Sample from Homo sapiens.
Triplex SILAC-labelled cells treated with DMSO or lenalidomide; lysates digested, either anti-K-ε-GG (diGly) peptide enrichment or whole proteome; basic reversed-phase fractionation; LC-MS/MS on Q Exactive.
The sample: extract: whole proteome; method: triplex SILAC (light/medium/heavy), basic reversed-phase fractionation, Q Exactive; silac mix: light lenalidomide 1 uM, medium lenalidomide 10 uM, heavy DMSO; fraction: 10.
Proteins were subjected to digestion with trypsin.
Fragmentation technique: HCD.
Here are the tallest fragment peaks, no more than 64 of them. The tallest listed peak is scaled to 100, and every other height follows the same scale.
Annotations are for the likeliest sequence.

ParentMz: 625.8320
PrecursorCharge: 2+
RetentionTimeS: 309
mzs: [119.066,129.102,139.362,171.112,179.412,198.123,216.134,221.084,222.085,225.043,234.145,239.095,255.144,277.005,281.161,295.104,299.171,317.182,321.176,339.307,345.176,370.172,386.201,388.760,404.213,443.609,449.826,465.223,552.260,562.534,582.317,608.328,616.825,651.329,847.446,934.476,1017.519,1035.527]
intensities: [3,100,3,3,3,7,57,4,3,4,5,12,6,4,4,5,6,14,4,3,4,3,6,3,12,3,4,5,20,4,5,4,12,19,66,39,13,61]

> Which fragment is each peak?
[(234.15, "y2 +SK"), (321.18, "y3 +S"), (465.22, "y5 +GS"), (552.26, "y6 +S"), (651.33, "y7 +V"), (847.45, "y9 +PV"), (934.48, "y10 +S"), (1035.53, "y11 +T"), (582.32, "y12²⁺ +K"), (216.13, "b2 +SK"), (317.18, "b3 +T"), (404.21, "b4 +S"), (1017.52, "b11"), (129.10, "y1-H2O"), (198.12, "b2-H2O"), (299.17, "b3-H2O"), (386.20, "b4-H2O"), (616.83, "prec-H2O²⁺")]

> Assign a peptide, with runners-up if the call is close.
SKTSPVVSGSSSK (prob. 99%)

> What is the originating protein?
Centrosomal protein of 170 kDa (CEP170, Q5SW79), residues 1076 to 1088.

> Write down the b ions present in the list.
b2, b3, b4 and b11.

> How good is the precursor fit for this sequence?
The calculated m/z equals 625.8330; accordingly, the error equals -1.6 ppm.